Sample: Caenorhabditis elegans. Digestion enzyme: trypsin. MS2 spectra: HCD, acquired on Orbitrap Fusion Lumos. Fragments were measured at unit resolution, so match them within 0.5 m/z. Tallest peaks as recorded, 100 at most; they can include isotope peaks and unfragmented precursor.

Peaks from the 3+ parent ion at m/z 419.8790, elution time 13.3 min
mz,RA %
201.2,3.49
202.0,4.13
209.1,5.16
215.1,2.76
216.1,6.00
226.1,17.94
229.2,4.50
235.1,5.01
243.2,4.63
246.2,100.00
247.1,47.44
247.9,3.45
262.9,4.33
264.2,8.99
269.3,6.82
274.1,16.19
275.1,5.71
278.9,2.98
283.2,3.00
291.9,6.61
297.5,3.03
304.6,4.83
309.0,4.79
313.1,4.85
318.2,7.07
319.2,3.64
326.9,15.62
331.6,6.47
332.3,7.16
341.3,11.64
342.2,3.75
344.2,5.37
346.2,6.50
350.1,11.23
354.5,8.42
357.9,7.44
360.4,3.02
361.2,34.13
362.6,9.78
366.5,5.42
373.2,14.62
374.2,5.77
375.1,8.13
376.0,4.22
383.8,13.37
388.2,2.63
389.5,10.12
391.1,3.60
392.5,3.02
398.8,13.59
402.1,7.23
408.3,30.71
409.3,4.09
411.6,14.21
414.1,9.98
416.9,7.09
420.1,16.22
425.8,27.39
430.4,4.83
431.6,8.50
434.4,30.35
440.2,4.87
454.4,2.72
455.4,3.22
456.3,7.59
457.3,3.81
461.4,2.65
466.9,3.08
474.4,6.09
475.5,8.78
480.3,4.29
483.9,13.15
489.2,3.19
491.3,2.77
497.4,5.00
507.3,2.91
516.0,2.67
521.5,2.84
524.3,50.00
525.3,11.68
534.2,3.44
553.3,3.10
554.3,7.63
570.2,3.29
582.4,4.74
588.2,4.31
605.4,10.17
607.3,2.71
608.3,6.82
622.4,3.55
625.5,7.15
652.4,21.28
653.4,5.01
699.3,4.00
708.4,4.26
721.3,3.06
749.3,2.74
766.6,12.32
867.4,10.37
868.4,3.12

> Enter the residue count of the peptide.
A total of 10 residues.

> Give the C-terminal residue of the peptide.
That is arginine (R).

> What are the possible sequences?
* QYVTNKYDAR, almost certain, 99%

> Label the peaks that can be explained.
246.2: y2, 264.2: a2, 274.1: b2-H2O, 326.9: y5²⁺, 361.2: y3, 373.2: b3-H2O, 383.8: y6²⁺, 414.1: prec-H2O³⁺, 434.4: y7²⁺, 483.9: y8²⁺, 524.3: y4, 525.3: y4 iso1, 652.4: y5, 653.4: y5 iso1, 867.4: y7, 868.4: y7 iso1